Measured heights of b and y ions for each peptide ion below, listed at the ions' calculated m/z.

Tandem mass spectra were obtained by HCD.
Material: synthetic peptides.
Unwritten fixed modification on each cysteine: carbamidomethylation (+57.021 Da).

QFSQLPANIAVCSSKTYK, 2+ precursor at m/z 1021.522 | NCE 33
• 147.113 <4> <y1>
• 276.134 <22> <b2>
• 310.176 <4> <y2>
• 363.166 <33> <b3>
• 411.224 <9> <y3>
• 491.225 <24> <b4>
• 539.319 <7> <y4>
• 604.309 <14> <b5>
• 626.351 <5> <y5>
• 713.383 <9> <y6>
• 719.872 <14> <y13++>
• 776.414 <2> <y14++>
• 840.443 <1> <y15++>
• 873.413 <30> <y7>
• 883.959 <1> <y16++>
• 886.442 <2> <b8>
• 972.482 <19> <y8>
• 1043.519 <31> <y9>
• 1156.603 <9> <y10>
• 1270.646 <8> <y11>
• 1341.683 <6> <y12>
• 1438.736 <100> <y13>
• 1551.820 <6> <y14>
• 1766.911 <2> <y16>

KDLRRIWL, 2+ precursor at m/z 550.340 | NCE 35
• 132.102 <23> <y1>
• 244.129 <2> <b2>
• 318.181 <4> <y2>
• 335.211 <3> <b5++>
• 372.237 <28> <y5++>
• 391.753 <1> <b6++>
• 428.779 <100> <y6++>
• 484.793 <13> <b7++>
• 486.293 <4> <y7++>
• 587.366 <2> <y4>
• 968.579 <12> <b7>
• 971.578 <9> <y7>

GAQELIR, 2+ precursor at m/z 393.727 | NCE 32
• 129.066 <44> <b2>
• 175.119 <84> <y1>
• 257.124 <7> <b3>
• 288.203 <46> <y2>
• 386.167 <3> <b4>
• 401.287 <70> <y3>
• 530.330 <100> <y4>
• 658.388 <71> <y5>

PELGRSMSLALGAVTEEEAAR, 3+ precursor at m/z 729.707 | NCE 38
• 175.119 <62> <y1>
• 227.103 <33> <b2>
• 246.156 <9> <y2>
• 317.193 <23> <y3>
• 340.187 <6> <b3>
• 386.195 <6> <b7++>
• 429.711 <28> <b8++>
• 446.236 <23> <y4>
• 486.253 <21> <b9++>
• 521.771 <21> <b10++>
• 553.309 <6> <b5>
• 575.278 <35> <y5>
• 606.824 <9> <b12++>
• 640.341 <4> <b6>
• 704.321 <38> <y6>
• 774.390 <4> <y15++>
• 805.369 <100> <y7>
• 858.414 <28> <b8>
• 904.437 <43> <y8>
• 971.498 <30> <b9>
• 975.474 <17> <y9>
• 981.010 <4> <y19++>
• 1032.496 <65> <y10>
• 1042.535 <53> <b10>
• 1145.580 <16> <y11>
• 1155.619 <5> <b11>
• 1212.641 <12> <b12>
• 1216.617 <5> <y12>
• 1283.678 <10> <b13>

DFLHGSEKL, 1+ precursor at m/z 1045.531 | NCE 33
• 260.197 <17> <y2>
• 263.103 <17> <b2>
• 376.187 <5> <b3>
• 476.271 <10> <y4>
• 513.246 <63> <b4>
• 533.293 <51> <y5>
• 570.267 <51> <b5>
• 657.299 <37> <b6>
• 670.352 <100> <y6>
• 783.436 <22> <y7>
• 786.342 <49> <b7>
• 914.437 <62> <b8>

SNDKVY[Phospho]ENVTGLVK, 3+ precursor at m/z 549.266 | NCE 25
• 147.113 <10> <y1>
• 202.082 <10> <b2>
• 246.181 <6> <y2>
• 259.171 <3> <y5++>
• 308.705 <4> <y6++>
• 365.727 <2> <y7++>
• 394.155 <5> <b6++>
• 416.287 <27> <y4>
• 445.204 <2> <b4>
• 458.676 <11> <b7++>
• 515.698 <19> <b8++>
• 517.334 <100> <y5>
• 544.273 <19> <b5>
• 565.232 <15> <b9++>
• 615.756 <2> <b10++>
• 616.403 <24> <y6>
• 665.344 <4> <y11++>
• 722.858 <29> <y12++>
• 730.446 <21> <y7>
• 779.879 <4> <y13++>
• 787.302 <11> <b6>
• 859.488 <7> <y8>
• 916.345 <14> <b7>
• 1030.388 <26> <b8>

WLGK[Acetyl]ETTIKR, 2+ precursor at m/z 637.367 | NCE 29
• 175.119 <13> <y1>
• 300.171 <17> <b2>
• 303.214 <5> <y2>
• 357.192 <4> <b3>
• 374.222 <3> <y6++>
• 416.298 <2> <y3>
• 459.274 <4> <y7++>
• 487.785 <40> <y8++>
• 517.346 <4> <y4>
• 527.298 <5> <b4>
• 544.327 <31> <y9++>
• 618.393 <15> <y5>
• 656.340 <3> <b5>
• 747.436 <24> <y6>
• 917.541 <9> <y7>
• 974.563 <100> <y8>
• 1087.647 <16> <y9>
• 1099.615 <2> <b9>

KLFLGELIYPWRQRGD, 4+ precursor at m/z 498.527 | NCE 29
• 134.045 <8> <y1>
• 242.186 <2> <b2>
• 359.846 <3> <y8+++>
• 389.255 <10> <b3>
• 409.207 <2> <y6++>
• 457.733 <44> <y7++>
• 502.339 <8> <b4>
• 539.265 <99> <y8++>
• 559.360 <11> <b5>
• 595.807 <100> <y9++>
• 652.349 <44> <y10++>
• 688.403 <34> <b6>
• 716.870 <9> <y11++>
• 745.381 <8> <y12++>
• 801.487 <17> <b7>
• 914.571 <4> <b8>

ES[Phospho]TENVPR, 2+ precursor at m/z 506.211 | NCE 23
• 175.119 <4> <y1>
• 272.172 <100> <y2>
• 297.048 <3> <b2>
• 358.190 <1> <y6++>
• 371.240 <14> <y3>
• 485.283 <19> <y4>
• 614.326 <7> <y5>
• 715.373 <4> <y6>
• 740.250 <2> <b6>
• 882.372 <1> <y7>